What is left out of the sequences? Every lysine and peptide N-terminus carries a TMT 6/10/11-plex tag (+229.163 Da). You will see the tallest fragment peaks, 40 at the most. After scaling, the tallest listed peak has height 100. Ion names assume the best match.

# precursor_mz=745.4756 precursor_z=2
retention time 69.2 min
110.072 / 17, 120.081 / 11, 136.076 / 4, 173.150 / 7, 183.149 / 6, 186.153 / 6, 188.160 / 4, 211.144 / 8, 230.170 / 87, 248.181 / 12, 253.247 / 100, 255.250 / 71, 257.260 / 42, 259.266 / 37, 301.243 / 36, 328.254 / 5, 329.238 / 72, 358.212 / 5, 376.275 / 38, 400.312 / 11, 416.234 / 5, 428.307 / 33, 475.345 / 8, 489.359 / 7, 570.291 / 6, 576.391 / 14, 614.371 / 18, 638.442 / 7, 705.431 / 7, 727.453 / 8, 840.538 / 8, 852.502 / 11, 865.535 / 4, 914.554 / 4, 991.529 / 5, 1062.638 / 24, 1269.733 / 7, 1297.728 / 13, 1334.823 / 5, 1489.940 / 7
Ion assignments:
y1: 376.275
y2: 475.345
y3: 576.391
y4: 705.431
y5: 852.502
y7: 1062.638
b1: 329.238
b2: 428.307
b4: 638.442
b6: 914.554
a1: 301.243
a2: 400.312
parent: 1489.940
int. PLF: 358.212
imm(F): 120.081
whole tag: 230.170
Hits:
1) VVPLFETVK, probability 0.99
Molecular formula: C66[13C]8H122N12[15N]2O17
Monoisotopic mass: 1488.9321 Da
Explained intensity: 48%
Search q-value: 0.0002
Neutral mass: 1488.937 Da

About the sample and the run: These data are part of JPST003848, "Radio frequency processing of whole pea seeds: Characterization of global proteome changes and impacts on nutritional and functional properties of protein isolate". Species: Lathyrus oleraceus subsp. oleraceus. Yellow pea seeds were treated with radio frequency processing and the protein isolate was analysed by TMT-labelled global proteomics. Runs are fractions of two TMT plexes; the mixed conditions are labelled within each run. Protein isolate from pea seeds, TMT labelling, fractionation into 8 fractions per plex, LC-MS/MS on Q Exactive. The digesting enzyme was trypsin. The measurements were made on Q Exactive.